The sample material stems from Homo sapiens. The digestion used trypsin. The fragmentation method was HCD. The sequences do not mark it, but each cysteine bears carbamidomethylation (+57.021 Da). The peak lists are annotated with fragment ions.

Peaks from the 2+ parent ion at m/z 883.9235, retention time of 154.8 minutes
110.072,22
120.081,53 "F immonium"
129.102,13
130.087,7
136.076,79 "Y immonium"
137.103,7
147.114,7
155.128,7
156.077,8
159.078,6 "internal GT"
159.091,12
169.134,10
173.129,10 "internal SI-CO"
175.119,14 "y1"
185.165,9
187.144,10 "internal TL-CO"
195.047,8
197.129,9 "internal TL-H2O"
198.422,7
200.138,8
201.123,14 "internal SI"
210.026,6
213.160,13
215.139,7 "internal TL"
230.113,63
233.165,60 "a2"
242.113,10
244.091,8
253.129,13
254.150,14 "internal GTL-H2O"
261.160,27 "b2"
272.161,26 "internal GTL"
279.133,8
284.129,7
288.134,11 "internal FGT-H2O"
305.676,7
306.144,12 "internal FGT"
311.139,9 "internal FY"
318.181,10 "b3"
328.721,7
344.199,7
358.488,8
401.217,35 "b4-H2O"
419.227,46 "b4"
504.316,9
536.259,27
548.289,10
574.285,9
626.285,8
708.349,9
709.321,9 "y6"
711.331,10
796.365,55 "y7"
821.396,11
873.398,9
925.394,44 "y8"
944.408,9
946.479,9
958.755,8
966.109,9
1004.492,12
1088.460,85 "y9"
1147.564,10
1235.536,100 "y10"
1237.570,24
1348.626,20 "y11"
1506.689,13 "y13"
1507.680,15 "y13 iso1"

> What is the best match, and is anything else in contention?
IFGTLFYESSSSICR
Posterior probability: 90%
Runners-up: none in contention

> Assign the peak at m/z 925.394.
The annotation at m/z 925.394 is y8, which stands for the last 8 residues (ESSSSICR), charge 1+.